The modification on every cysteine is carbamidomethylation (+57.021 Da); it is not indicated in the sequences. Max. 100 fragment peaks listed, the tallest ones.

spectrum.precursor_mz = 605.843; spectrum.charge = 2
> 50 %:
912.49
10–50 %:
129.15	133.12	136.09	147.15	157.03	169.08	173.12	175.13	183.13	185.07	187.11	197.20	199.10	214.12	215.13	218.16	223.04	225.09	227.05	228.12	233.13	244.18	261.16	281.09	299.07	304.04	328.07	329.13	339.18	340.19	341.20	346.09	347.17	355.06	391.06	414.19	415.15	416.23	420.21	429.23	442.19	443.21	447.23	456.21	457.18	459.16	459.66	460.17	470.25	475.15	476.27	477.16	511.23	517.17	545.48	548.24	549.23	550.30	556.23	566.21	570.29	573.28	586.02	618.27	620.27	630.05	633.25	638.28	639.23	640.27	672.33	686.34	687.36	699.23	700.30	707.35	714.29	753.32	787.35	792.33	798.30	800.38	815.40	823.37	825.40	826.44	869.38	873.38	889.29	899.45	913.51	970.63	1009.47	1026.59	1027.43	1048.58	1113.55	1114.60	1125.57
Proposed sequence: PSNPELILTAR (99%)
Theoretical neutral mass: 1209.6717 Da | Share of listed intensity explained: 31% | From protein: Probable transcriptional regulator ycf27 (Tery_0954, Q117I0) | Position in protein: 217-227 | Organism: Trichodesmium erythraeum | Measured neutral mass: 1209.671 Da | Cleavage: one end was not made by the enzyme
Peak labels: 912.49: y8 | 573.28: y5 | 686.34: y6 | 815.40: y7 | 913.51: y8 isotope | 281.09: b3-H2O | 460.17: y4 | 175.13: y1 | 185.07: b2 | 1113.55: y10 | 299.07: b3 | 620.27: b6-H2O | 1026.59: y9 | 157.03: a2 or y1-H2O | 1114.60: y10 isotope | 442.19: y4-H2O | 687.36: y6 isotope | 347.17: y3 | 1009.47: y9-NH3 | 638.28: b6 | 1027.43: y9 isotope

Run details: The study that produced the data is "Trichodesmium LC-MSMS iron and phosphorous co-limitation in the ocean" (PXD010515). Biological source: Trichodesmium erythraeum IMS101. Sample details: strain: IMS101. Protease used: trypsin. Measured on Orbitrap Fusion. Fragment m/z values are accurate only to about 0.5.